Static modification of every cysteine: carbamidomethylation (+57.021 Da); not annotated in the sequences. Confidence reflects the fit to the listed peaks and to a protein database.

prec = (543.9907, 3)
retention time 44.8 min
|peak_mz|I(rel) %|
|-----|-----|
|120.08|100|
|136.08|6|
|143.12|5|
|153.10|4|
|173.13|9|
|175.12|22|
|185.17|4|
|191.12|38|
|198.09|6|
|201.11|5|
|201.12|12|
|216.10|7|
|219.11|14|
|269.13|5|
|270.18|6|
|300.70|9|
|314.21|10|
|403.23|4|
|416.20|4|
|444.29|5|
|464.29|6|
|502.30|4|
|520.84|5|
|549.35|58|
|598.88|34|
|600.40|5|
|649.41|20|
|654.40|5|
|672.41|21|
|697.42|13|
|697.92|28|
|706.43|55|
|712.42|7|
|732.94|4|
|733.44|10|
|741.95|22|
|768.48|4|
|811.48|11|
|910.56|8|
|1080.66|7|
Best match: FANTVGLVVERRRL (high, 90%)
Formula: C72H124N24O19 | Precursor error: +1.7 ppm | Bonds covered: 8 of 13 | From protein: 3-hydroxyanthranilate 3,4-dioxygenase (HAAO, P46952) | Species: Homo sapiens | Neutral mass: 1628.950 Da | Order taken from the database: V8-E10, R11-L14
Peaks accounted for: Imm-F at 120.08, internal TV-CO at 173.13, a2 at 191.12, internal NT-H2O at 198.09, internal TV at 201.12, internal NT at 216.10, b2 at 219.11, internal VGL at 270.18, y4++ at 300.70, b4-H2O at 416.20, y7++ at 464.29, y8++ at 520.84, y9++ at 549.35, y10++ at 598.88, y4 at 600.40, y11++ at 649.41, y12-H2O++ at 697.42, y12-NH3++ at 697.92, y12++ at 706.43, y5-NH3 at 712.42, y13-H2O++ at 732.94, y13-NH3++ at 733.44, y13++ at 741.95, y6-NH3 at 811.48, y7-NH3 at 910.56, y9-NH3 at 1080.66

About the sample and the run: Sampled organism(s): Homo sapiens. Spectra were acquired by HCD fragmentation.